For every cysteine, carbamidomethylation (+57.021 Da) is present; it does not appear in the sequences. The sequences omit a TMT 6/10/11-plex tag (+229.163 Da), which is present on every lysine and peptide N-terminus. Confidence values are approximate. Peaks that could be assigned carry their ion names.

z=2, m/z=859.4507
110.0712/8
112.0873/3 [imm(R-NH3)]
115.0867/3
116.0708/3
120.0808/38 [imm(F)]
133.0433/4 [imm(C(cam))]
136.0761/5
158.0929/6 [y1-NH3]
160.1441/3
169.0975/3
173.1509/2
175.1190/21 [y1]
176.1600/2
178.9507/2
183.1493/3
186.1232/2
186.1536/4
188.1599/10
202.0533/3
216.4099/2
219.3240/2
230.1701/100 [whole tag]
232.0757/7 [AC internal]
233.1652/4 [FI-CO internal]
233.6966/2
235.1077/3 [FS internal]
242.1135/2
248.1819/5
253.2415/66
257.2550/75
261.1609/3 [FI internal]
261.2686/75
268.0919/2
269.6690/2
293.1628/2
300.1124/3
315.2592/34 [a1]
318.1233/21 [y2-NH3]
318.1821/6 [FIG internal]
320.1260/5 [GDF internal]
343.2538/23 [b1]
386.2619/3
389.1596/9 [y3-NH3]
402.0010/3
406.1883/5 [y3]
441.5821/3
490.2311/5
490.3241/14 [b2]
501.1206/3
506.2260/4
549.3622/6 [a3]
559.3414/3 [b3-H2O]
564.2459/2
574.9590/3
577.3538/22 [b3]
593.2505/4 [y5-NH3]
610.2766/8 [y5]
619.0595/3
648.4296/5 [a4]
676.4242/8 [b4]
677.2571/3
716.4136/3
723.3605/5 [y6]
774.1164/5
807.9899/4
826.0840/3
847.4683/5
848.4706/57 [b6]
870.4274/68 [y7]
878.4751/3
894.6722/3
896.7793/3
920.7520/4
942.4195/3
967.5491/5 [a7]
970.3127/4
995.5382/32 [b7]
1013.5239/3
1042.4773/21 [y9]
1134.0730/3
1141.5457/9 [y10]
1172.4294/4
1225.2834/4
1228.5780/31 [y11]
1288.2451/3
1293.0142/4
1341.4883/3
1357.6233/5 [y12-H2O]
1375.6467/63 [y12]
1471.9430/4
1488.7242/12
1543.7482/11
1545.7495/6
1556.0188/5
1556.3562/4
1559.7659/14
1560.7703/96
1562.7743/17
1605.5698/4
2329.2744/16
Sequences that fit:
1. IFSVGDFIGFACR (0.99)
PTMs: only the fixed ones
Monoisotopic mass: 1716.8861 Da
Precursor mass error: +0.5 ppm
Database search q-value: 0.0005

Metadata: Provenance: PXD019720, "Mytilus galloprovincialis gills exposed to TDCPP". The sample derives from Mytilus galloprovincialis. Mediterranean mussels were exposed for 7 and 28 days to seawater (control), an acetone solvent control, or 10 µg/L of the flame retardant TDCPP, and their gill proteomes were compared. Gill protein pools from the six treatments were labelled with TMT 6-plex, with one pool per treatment in each of three multiplexed experiments. Each experiment was split into eight high-pH reversed-phase fractions. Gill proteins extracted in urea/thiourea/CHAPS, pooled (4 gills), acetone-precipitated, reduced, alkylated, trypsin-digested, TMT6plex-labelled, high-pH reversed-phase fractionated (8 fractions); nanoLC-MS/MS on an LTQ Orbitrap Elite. Sample conditions: run type: fraction series; material: gills; mixed conditions: control, solvent control (acetone) and TDCPP 10 µg/L at 7 and 28 days; extract: high pH reversed-phase peptide fraction; fraction: fraction 8. Cleavage enzyme: trypsin. For these measurements the instrument was LTQ Orbitrap Elite.